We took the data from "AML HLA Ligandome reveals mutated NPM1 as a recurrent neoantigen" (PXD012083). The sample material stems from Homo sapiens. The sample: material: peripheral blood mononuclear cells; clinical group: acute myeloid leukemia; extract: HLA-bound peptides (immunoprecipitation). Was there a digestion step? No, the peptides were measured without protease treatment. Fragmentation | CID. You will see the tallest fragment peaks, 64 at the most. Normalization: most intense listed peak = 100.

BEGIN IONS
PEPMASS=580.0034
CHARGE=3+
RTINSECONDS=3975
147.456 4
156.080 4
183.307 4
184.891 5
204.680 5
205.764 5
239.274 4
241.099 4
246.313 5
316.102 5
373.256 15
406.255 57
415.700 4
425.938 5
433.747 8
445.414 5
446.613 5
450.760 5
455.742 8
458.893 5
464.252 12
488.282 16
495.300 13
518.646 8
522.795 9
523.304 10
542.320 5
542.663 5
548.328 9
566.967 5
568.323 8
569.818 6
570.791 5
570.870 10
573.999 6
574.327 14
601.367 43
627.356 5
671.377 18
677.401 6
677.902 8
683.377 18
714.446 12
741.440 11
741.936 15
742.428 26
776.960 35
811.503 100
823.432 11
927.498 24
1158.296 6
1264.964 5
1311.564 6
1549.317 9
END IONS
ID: NAAKNKTGAAPIIDVVR (prob. 99%)
Modifications: none; Elemental formula: C75H132N24O23; Theoretical neutral mass: 1736.9897 Da; Precursor mass error: -0.8 ppm; Explained intensity: 61%; Bonds covered: 9 of 16; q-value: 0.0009; Protein's organism: Homo sapiens; Residues the ladder does not order: N1-A2, N5-K6, T7-A10, V15-R17
Fragment annotation: 373.256: y3; 406.255: y7 2+; 455.742: b10-NH3 2+; 464.252: b10 2+; 488.282: y4; 573.999: precursor-H2O 3+; 574.327: precursor-NH3 3+; 601.367: y5; 627.356: b6; 677.401: y13 2+; 677.902: y13 2+ isotope; 683.377: b14 2+; 714.446: y6; 741.440: y14 2+; 741.936: y14 2+ isotope; 776.960: y15 2+; 811.503: y7; 927.498: b10